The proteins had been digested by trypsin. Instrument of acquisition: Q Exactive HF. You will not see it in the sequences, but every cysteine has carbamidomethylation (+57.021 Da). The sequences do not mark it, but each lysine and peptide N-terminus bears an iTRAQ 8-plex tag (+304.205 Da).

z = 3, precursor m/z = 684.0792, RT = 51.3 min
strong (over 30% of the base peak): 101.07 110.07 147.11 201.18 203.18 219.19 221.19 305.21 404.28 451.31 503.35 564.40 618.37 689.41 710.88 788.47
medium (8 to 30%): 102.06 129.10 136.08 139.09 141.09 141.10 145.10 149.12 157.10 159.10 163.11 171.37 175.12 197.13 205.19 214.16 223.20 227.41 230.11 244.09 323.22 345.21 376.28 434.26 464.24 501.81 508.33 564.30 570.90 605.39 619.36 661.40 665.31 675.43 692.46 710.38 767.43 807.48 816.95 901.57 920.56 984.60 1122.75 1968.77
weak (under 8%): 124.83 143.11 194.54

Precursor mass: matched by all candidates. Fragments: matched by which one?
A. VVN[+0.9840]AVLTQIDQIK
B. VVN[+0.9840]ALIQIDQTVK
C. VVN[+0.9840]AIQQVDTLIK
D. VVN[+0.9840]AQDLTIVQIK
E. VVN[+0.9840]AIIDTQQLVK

Option A.

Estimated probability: 99%
What each peak is: 101.07: immonium Q | 305.21: tag ion | 376.28: a1 | 404.28: b1 | 451.31: y1 | 503.35: b2 | 564.40: y2 | 618.37: b3 | 675.43: y3-NH3 | 689.41: b4 | 692.46: y3 | 788.47: b5 | 807.48: y4 | 901.57: b6 | 920.56: y5 | 984.60: b7-H2O